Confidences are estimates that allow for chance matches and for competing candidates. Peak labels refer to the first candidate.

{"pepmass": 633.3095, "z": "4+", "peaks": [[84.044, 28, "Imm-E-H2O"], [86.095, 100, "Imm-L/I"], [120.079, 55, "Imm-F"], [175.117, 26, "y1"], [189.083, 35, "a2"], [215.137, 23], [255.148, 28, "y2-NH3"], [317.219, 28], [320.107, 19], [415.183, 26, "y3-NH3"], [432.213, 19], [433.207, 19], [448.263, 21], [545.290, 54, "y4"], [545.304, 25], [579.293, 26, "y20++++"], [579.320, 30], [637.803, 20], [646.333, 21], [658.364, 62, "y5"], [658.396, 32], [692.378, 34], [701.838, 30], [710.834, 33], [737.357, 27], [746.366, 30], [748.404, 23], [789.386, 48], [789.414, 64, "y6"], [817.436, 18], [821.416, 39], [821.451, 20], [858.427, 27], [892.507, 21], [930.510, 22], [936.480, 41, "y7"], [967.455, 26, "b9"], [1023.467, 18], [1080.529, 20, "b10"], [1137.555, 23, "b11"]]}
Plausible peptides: {"DTGTVHLNELGNTQNFMLLC(cam)PR": 0.90}
Chemical formula: C107H172N32O35S2
Calculated monoisotopic mass: 2529.2104 Da
Error: -0.6 ppm
Cleavages seen: 9 of 21
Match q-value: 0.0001
Source protein: Pre-rRNA-processing protein TSR1 homolog (TSR1, Q2NL82)
Species: Homo sapiens
Neutral mass: 2529.209 Da
Order not fixed by the main ion series: D1-T2, G3-E9, N12-N15, L19-P21

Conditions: The specimen is from Homo sapiens. Sample details: material: induced pluripotent stem cells; strain: 32R1-P32. Proteolysis: trypsin. Measured on TripleTOF 5600.